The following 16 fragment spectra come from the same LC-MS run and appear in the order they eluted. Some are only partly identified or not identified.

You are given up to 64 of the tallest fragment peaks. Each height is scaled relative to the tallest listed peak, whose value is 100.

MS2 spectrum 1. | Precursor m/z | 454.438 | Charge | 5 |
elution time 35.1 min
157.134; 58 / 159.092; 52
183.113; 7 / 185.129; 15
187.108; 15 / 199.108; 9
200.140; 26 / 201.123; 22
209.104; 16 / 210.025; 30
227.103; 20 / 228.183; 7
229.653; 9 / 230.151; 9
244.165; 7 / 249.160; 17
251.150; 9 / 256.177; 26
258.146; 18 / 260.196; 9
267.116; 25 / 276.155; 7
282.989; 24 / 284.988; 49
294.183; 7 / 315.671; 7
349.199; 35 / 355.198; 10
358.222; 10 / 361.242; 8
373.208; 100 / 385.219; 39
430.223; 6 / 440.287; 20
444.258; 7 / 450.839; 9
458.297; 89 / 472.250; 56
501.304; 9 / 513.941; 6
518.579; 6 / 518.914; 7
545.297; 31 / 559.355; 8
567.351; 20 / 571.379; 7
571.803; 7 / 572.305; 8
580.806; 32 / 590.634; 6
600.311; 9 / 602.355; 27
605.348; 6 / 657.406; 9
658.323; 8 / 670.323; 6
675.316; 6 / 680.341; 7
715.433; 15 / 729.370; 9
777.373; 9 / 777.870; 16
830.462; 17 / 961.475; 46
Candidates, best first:
1. RVESWAHSKEEVDITKPEK (prob. 0.99)
Matched intensity: 42%
Species: Helicobacter pylori
Order taken from the database: R1-V2, H7-E11, E18-K19
Assigned peaks: 276.155 (y(2)) | 373.208 (y(3)) | 187.108 (y(3) 2+) | 501.304 (y(4)) | 602.355 (y(5)) | 715.433 (y(6)) | 358.222 (y(6) 2+) | 830.462 (y(7)) | 513.941 (y(13) 3+) | 256.177 (b(2)) | 385.219 (b(3)) | 472.250 (b(4)) | 658.323 (b(5)) | 729.370 (b(6)) | 670.323 (b(11) 2+) | 777.373 (b(13) 2+) | 518.579 (b(13) 3+) | 258.146 (y(2)-H2O) | 355.198 (y(3)-H2O) | 228.183 (a(2)) | 444.258 (a(4)) | 450.839 (precursor-H2O 5+) | 440.287 (int(ITKP)) | 159.092 (Imm-W) | 518.914 (b(13) 3+ isotope) | 777.870 (b(13) 2+ isotope)

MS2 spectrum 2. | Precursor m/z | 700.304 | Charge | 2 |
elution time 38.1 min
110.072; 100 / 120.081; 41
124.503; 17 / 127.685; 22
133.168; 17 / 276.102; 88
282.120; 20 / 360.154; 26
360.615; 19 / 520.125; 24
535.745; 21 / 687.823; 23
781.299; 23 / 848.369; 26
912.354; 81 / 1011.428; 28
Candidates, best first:
1. GAM(+15.99)IVMDM(+15.99)ADSAR (prob. 0.50)
2. GAM(+15.99)IVM(+15.99)DMADSAR (prob. 0.40)
Localization is not certain.
Species: Helicobacter pylori
Assigned peaks for the leading candidate: 781.299 (y(7)) | 912.354 (y(8)) | 1011.428 (y(9)) | 276.102 (b(3))

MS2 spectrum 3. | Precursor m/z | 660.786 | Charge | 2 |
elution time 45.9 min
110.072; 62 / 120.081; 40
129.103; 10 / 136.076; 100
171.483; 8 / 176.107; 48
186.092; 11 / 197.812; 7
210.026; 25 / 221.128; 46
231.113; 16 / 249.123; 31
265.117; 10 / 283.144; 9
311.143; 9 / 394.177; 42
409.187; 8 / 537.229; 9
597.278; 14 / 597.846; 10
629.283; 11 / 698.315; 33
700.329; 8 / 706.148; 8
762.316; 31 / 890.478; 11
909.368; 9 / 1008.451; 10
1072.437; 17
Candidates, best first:
1. FTYFTHDM(+15.99)SR (prob. 0.90)
Matched intensity: 65%
Order taken from the database: F1-T2, Y3-F4, T5-D7, M8-R10
Assigned peaks: 409.187 (y(3)) | 762.316 (y(6)) | 1072.437 (y(8)) | 249.123 (b(2)) | 597.278 (y(5)-CH4SO) | 1008.451 (y(8)-CH4SO) | 231.113 (b(2)-H2O) | 394.177 (b(3)-H2O) | 221.128 (a(2)) | 265.117 (int(TY)) | 110.072 (Imm-H) | 120.081 (Imm-F) | 136.076 (Imm-Y)

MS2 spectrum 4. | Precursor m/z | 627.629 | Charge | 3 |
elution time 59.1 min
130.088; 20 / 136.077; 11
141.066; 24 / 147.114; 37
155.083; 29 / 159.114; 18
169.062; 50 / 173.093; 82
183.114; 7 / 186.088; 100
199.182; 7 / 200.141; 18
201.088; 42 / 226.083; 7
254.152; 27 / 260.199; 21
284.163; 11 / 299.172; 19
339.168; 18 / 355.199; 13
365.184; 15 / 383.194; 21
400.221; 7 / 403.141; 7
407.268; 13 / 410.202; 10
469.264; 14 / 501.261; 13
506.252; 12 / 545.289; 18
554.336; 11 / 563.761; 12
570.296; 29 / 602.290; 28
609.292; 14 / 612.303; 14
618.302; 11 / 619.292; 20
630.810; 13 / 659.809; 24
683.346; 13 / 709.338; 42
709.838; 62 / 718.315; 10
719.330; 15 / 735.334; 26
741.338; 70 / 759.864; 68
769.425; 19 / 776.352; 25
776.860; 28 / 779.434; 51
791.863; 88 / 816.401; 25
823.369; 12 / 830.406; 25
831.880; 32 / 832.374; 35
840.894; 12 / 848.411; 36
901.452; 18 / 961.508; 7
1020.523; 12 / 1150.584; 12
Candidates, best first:
1. ANLTYDSDRVHM(+15.99)VMGR (prob. 0.60)
2. ANLTYDSDRVHMVM(+15.99)GR (prob. 0.40)
Localization is not certain.
Assigned peaks for the leading candidate: 609.292 (y(5)) | 501.261 (y(8) 2+) | 602.290 (y(10) 2+) | 659.809 (y(11) 2+) | 741.338 (y(12) 2+) | 791.863 (y(13) 2+) | 848.411 (y(14) 2+) | 186.088 (b(2)) | 299.172 (b(3)) | 400.221 (b(4)) | 759.864 (b(13) 2+) | 545.289 (y(5)-CH4SO) | 469.264 (y(8)-CH4SO 2+) | 570.296 (y(10)-CH4SO 2+) | 709.338 (y(12)-CH4SO 2+) | 816.401 (y(14)-CH4SO 2+) | 169.062 (b(2)-NH3) | 383.194 (b(4)-NH3) | 136.077 (Imm-Y) | 709.838 (y(12)-CH4SO 2+ isotope)

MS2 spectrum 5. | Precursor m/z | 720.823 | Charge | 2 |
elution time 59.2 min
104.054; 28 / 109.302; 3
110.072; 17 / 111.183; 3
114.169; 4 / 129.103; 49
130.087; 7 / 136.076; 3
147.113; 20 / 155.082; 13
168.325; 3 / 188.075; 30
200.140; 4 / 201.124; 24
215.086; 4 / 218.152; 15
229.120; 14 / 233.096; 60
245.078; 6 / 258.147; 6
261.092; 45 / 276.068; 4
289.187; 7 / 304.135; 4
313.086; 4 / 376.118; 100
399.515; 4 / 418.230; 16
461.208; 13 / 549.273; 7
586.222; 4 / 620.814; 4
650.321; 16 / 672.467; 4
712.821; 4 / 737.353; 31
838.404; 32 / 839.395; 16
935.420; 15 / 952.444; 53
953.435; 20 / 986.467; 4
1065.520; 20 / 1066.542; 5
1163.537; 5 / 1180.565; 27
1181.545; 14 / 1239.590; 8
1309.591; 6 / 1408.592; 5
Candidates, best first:
1. MEDLNTSTMEAAK (prob. 0.99)
Matched intensity: 75%
Species: Helicobacter pylori
Order taken from the database: none
Assigned peaks: 147.113 (y(1)) | 218.152 (y(2)) | 289.187 (y(3)) | 418.230 (y(4)) | 549.273 (y(5)) | 650.321 (y(6)) | 737.353 (y(7)) | 838.404 (y(8)) | 952.444 (y(9)) | 1065.520 (y(10)) | 1180.565 (y(11)) | 1309.591 (y(12)) | 261.092 (b(2)) | 376.118 (b(3)) | 129.103 (y(1)-H2O) | 130.087 (y(1)-NH3) | 200.140 (y(2)-H2O) | 201.124 (y(2)-NH3) | 935.420 (y(9)-NH3) | 1163.537 (y(11)-NH3) | 586.222 (b(5)-NH3) | 233.096 (a(2)) | 229.120 (int(DL)) | 245.078 (int(ED)) | 104.054 (Imm-M)

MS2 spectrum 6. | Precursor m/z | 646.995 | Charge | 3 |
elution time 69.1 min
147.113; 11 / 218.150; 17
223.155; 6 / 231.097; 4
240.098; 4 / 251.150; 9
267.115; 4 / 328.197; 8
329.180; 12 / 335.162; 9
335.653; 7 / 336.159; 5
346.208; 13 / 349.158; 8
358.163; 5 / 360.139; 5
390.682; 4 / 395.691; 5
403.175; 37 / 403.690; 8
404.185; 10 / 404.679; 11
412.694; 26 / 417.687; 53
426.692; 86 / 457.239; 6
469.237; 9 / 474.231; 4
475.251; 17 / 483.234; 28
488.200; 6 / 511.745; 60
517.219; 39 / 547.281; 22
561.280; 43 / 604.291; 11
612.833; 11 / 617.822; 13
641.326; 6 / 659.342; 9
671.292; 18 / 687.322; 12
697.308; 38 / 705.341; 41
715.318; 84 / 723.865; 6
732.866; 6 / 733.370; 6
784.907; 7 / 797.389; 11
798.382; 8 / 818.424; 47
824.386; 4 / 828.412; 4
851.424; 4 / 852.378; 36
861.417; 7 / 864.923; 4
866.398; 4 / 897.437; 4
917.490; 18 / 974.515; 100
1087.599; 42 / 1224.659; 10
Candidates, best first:
1. RMDNPTHLGVITEEQAK (prob. 0.99)
Matched intensity: 85%
Order taken from the database: R1-D3, P5-T6
Assigned peaks: 147.113 (y(1)) | 218.150 (y(2)) | 346.208 (y(3)) | 475.251 (y(4)) | 604.291 (y(5)) | 705.341 (y(6)) | 818.424 (y(7)) | 917.490 (y(8)) | 974.515 (y(9)) | 1087.599 (y(10)) | 1224.659 (y(11)) | 612.833 (y(11) 2+) | 403.175 (b(3)) | 517.219 (b(4)) | 715.318 (b(6)) | 358.163 (b(6) 2+) | 852.378 (b(7)) | 426.692 (b(7) 2+) | 483.234 (b(8) 2+) | 511.745 (b(9) 2+) | 561.280 (b(10) 2+) | 617.822 (b(11) 2+) | 732.866 (b(13) 2+) | 797.389 (b(14) 2+) | 861.417 (b(15) 2+) | 328.197 (y(3)-H2O) | 329.180 (y(3)-NH3) | 457.239 (y(4)-H2O) | 697.308 (b(6)-H2O) | 349.158 (b(6)-H2O 2+) | 417.687 (b(7)-H2O 2+) | 474.231 (b(8)-H2O 2+) | 659.342 (b(12)-H2O 2+) | 723.865 (b(13)-H2O 2+) | 687.322 (a(6)) | 824.386 (a(7)) | 641.326 (precursor-NH3 3+) | 223.155 (int(HL-CO)) | 231.097 (int(TE)) | 251.150 (int(HL)) | 360.139 (int(TEE)) | 488.200 (int(TEEQ)) | 733.370 (b(13) 2+ isotope)

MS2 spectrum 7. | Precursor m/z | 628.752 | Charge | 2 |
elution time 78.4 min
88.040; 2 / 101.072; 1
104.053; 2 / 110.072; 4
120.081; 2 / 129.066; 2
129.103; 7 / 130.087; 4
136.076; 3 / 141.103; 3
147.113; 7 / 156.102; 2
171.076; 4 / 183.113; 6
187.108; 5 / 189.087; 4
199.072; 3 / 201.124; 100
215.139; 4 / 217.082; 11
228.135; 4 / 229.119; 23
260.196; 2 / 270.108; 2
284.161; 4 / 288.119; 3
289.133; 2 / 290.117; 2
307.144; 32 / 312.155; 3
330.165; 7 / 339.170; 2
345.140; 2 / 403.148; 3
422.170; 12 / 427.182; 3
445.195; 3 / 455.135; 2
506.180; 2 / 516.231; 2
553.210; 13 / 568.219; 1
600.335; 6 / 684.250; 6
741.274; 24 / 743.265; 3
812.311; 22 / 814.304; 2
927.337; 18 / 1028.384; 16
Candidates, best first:
1. DLTDAGMMDC(+57.02)K (prob. 0.99)
Matched intensity: 86%
Species: Helicobacter pylori
Order taken from the database: D1-L2
Assigned peaks: 147.113 (y(1)) | 307.144 (y(2)) | 422.170 (y(3)) | 553.210 (y(4)) | 684.250 (y(5)) | 741.274 (y(6)) | 812.311 (y(7)) | 927.337 (y(8)) | 1028.384 (y(9)) | 229.119 (b(2)) | 330.165 (b(3)) | 445.195 (b(4)) | 516.231 (b(5)) | 129.103 (y(1)-H2O) | 130.087 (y(1)-NH3) | 289.133 (y(2)-H2O) | 290.117 (y(2)-NH3) | 506.180 (y(9)-NH3 2+) | 312.155 (b(3)-H2O) | 427.182 (b(4)-H2O) | 88.040 (a(1)) | 201.124 (a(2)) | 101.072 (int(AG-CO)) | 129.066 (int(AG)) | 189.087 (int(TD-CO)) | 199.072 (int(TD-H2O)) | 215.139 (int(LT)) | 217.082 (int(TD)) | 270.108 (int(TDA-H2O)) | 288.119 (int(TDA)) | 345.140 (int(TDAG)) | 104.053 (Imm-M)

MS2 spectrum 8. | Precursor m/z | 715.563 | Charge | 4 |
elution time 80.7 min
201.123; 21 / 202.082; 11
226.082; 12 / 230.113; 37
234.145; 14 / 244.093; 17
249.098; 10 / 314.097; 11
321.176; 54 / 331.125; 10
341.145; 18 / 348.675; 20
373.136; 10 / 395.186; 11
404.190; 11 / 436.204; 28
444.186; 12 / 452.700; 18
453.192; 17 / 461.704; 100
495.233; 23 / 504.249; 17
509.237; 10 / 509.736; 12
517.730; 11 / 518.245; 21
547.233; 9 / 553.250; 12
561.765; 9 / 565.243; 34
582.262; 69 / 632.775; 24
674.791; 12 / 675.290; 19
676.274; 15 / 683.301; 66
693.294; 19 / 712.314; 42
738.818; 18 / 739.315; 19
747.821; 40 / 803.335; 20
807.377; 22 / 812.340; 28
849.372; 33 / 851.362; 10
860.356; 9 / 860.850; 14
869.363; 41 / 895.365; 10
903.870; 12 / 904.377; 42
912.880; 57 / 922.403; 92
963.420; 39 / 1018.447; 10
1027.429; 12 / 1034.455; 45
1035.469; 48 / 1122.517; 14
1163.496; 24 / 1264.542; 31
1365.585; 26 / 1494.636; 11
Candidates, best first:
1. TQQHSPQDLSNEETTEANHFEDSSK (prob. 0.99)
Matched intensity: 82%
Order taken from the database: T1-Q2, Q3-H4, P6-Q7, S24-K25
Assigned peaks: 234.145 (y(2)) | 321.176 (y(3)) | 436.204 (y(4)) | 565.243 (y(5)) | 712.314 (y(6)) | 849.372 (y(7)) | 963.420 (y(8)) | 1034.455 (y(9)) | 517.730 (y(9) 2+) | 1163.496 (y(10)) | 1264.542 (y(11)) | 632.775 (y(11) 2+) | 812.340 (y(14) 2+) | 869.363 (y(15) 2+) | 912.880 (y(16) 2+) | 230.113 (b(2)) | 495.233 (b(4)) | 582.262 (b(5)) | 807.377 (b(7)) | 404.190 (b(7) 2+) | 922.403 (b(8)) | 461.704 (b(8) 2+) | 518.245 (b(9) 2+) | 1122.517 (b(10)) | 561.765 (b(10) 2+) | 683.301 (b(12) 2+) | 1494.636 (b(13)) | 747.821 (b(13) 2+) | 547.233 (y(5)-H2O) | 803.335 (y(14)-H2O 2+) | 860.356 (y(15)-H2O 2+) | 860.850 (y(15)-NH3 2+) | 903.870 (y(16)-H2O 2+) | 341.145 (b(3)-NH3) | 395.186 (b(7)-H2O 2+) | 452.700 (b(8)-H2O 2+) | 453.192 (b(8)-NH3 2+) | 509.237 (b(9)-H2O 2+) | 509.736 (b(9)-NH3 2+) | 553.250 (b(10)-NH3 2+) | 674.791 (b(12)-NH3 2+) | 738.818 (b(13)-H2O 2+) | 739.315 (b(13)-NH3 2+) | 201.123 (int(LS)) | 202.082 (int(SN)) | 244.093 (int(QD)) | 331.125 (int(SNE)) | 373.136 (int(NEE))

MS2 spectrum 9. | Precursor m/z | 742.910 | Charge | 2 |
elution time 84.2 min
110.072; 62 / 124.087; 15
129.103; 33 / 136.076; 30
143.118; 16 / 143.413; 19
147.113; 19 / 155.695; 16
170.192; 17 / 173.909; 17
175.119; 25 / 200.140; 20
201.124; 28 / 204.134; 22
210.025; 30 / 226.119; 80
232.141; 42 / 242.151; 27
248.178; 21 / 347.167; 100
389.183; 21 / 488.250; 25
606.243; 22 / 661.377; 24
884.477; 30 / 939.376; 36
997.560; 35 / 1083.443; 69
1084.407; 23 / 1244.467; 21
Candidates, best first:
1. YPQVLEEIHTKK (prob. 0.90)
Matched intensity: 30%
Species: Helicobacter pylori
Order taken from the database: P2-Q3, E6-K11
Assigned peaks: 147.113 (y(1)) | 884.477 (y(7)) | 997.560 (y(8)) | 661.377 (y(11) 2+) | 389.183 (b(3)) | 488.250 (b(4)) | 129.103 (y(1)-H2O) | 110.072 (Imm-H) | 136.076 (Imm-Y)

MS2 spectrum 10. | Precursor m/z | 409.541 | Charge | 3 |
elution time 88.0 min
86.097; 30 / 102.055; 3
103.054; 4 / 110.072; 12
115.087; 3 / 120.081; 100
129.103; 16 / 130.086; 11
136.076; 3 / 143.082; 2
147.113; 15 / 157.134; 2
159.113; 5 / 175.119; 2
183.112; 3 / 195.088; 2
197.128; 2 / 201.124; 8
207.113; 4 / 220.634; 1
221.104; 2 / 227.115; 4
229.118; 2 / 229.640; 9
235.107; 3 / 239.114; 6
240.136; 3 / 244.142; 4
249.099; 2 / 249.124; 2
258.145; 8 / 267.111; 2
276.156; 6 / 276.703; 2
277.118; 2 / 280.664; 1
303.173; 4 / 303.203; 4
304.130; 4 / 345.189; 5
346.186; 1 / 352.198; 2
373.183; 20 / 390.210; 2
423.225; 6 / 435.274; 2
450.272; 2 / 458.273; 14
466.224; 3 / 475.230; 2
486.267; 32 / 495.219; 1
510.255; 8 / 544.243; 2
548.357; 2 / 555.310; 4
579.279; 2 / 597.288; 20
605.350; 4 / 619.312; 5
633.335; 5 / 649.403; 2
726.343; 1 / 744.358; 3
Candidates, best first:
1. LDIEHPLM(+15.99)DK (prob. 0.90)
Matched intensity: 24%
Order taken from the database: L1-D2, I3-H5, P6-D9
Assigned peaks: 147.113 (y(1)) | 619.312 (y(5)) | 229.118 (b(2)) | 129.103 (y(1)-H2O) | 130.086 (y(1)-NH3) | 555.310 (y(5)-CH4SO) | 201.124 (a(2)) | 86.097 (Imm-L/I) | 102.055 (Imm-E) | 110.072 (Imm-H)

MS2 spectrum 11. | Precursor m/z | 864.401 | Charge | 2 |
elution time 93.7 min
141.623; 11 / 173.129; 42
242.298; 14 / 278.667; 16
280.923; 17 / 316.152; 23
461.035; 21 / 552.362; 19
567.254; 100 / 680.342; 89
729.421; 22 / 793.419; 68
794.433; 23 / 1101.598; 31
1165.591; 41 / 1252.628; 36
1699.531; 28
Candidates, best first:
1. SIDC(+57.02)SSGEVIITSGM(+15.99)R (prob. 0.90)
Matched intensity: 71%
Order taken from the database: S1-D3, S6-V9, T12-R16
Assigned peaks: 567.254 (y(5)) | 680.342 (y(6)) | 793.419 (y(7)) | 1165.591 (y(11)) | 1252.628 (y(12)) | 316.152 (b(3)) | 1101.598 (y(11)-CH4SO) | 173.129 (a(2))

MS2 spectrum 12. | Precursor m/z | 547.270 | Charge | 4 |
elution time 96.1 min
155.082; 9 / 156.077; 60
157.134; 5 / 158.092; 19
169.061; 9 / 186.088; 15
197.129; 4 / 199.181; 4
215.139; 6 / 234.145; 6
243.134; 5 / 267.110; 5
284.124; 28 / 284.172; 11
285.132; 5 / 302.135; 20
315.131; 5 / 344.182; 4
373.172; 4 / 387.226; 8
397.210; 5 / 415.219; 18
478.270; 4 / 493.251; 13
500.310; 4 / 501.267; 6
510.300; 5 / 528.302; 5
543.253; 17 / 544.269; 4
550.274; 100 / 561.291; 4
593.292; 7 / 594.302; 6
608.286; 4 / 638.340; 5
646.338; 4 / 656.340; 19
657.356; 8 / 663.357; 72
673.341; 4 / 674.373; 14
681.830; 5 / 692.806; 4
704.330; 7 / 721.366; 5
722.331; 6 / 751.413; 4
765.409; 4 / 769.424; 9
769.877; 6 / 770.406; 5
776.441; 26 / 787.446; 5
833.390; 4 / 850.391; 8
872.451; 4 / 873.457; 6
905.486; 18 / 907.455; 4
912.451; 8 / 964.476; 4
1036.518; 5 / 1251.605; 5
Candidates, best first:
1. NAGQEVM(+15.99)HLHFHILSGDKH (prob. 0.90)
Matched intensity: 25%
Species: Helicobacter pylori
Order taken from the database: G3-H12, S15-D17
Assigned peaks: 156.077 (y(1)) | 284.172 (y(2)) | 543.253 (y(5)) | 656.340 (y(6)) | 769.424 (y(7)) | 1036.518 (y(18) 2+) | 186.088 (b(2)) | 751.413 (y(7)-H2O) | 169.061 (b(2)-NH3) | 158.092 (a(2)) | 315.131 (int(GQE)) | 373.172 (int(LSGD))

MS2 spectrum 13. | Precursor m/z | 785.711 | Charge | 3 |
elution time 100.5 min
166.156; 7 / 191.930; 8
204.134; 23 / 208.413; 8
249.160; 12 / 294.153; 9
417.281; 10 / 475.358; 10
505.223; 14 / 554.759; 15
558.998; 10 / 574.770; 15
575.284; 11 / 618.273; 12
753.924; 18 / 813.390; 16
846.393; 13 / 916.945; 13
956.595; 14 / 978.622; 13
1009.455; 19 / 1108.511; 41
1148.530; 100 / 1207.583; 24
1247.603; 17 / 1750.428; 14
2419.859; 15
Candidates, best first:
1. LDSHAHANYVVPTHYDSMIGK (prob. 0.90)
Matched intensity: 62%
Order taken from the database: L1-N8, P12-H14, Y15-I19, G20-K21
Assigned peaks: 204.134 (y(2)) | 813.390 (y(7)) | 1148.530 (y(10)) | 574.770 (y(10) 2+) | 1247.603 (y(11)) | 846.393 (b(8)) | 1009.455 (b(9)) | 505.223 (b(9) 2+) | 1108.511 (b(10)) | 554.759 (b(10) 2+) | 1207.583 (b(11))

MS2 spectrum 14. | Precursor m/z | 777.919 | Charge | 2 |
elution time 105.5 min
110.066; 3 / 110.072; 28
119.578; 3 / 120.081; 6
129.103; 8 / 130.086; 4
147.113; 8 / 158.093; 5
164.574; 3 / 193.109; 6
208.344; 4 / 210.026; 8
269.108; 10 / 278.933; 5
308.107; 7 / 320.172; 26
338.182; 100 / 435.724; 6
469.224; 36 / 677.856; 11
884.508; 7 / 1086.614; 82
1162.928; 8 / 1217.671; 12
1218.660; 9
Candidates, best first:
1. SIHMPLQSGSSAVLK (prob. 0.90)
Matched intensity: 80%
Species: Helicobacter pylori
Order taken from the database: S1-I2, P5-L14
Assigned peaks: 147.113 (y(1)) | 1086.614 (y(11)) | 1217.671 (y(12)) | 677.856 (y(13) 2+) | 338.182 (b(3)) | 469.224 (b(4)) | 129.103 (y(1)-H2O) | 130.086 (y(1)-NH3) | 320.172 (b(3)-H2O) | 269.108 (int(HM)) | 110.072 (Imm-H)

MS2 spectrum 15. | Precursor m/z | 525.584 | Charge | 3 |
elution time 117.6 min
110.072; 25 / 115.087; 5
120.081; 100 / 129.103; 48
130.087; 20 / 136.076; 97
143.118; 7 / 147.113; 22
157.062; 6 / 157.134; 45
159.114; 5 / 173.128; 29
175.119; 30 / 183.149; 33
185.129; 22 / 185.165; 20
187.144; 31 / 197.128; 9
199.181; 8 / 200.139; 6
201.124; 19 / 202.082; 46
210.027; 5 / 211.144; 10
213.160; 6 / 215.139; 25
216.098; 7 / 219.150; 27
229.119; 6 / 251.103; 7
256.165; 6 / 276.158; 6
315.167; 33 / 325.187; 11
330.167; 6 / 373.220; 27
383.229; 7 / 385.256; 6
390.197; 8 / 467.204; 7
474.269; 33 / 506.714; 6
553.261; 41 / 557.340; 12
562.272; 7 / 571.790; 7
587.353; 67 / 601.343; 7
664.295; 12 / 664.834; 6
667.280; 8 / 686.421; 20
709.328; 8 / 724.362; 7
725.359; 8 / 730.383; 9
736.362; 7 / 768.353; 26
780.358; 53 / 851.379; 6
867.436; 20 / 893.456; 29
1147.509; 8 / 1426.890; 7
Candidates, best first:
1. SNIITDYSQYNEK (prob. 0.99)
Matched intensity: 29%
Order taken from the database: S1-N2, I4-Y7, S8-Q9
Assigned peaks: 147.113 (y(1)) | 276.158 (y(2)) | 390.197 (y(3)) | 553.261 (y(4)) | 768.353 (y(6)) | 202.082 (b(2)) | 315.167 (b(3)) | 129.103 (y(1)-H2O) | 130.087 (y(1)-NH3) | 664.295 (y(5)-NH3) | 330.167 (int(ITD)) | 136.076 (Imm-Y)

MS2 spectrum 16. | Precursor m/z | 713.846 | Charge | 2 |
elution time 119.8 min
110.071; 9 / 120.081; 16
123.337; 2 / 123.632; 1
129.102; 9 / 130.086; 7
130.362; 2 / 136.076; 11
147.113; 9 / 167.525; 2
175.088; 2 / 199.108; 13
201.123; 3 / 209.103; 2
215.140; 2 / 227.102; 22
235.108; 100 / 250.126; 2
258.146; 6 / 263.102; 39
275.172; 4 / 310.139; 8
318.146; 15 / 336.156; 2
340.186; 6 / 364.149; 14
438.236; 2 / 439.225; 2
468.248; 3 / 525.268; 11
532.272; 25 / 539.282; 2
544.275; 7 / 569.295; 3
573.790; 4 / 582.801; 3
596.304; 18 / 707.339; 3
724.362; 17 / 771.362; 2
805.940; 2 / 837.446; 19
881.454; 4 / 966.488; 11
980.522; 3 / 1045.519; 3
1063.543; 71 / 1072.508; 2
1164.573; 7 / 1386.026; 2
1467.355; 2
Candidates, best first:
1. SFENQIIEFDGK (prob. 0.70)
2. anything else (prob. 0.30)
Assigned peaks: 147.113 (y(1)) | 1063.543 (y(9)) | 532.272 (y(9) 2+) | 235.108 (b(2)) | 364.149 (b(3)) | 129.102 (y(1)-H2O) | 130.086 (y(1)-NH3) | 1045.519 (y(9)-H2O) | 336.156 (a(3)) | 263.102 (int(FD)) | 120.081 (Imm-F)

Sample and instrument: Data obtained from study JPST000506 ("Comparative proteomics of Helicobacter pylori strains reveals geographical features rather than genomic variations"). Sample details: organism: Helicobacter pylori. Proteolysis was carried out with trypsin.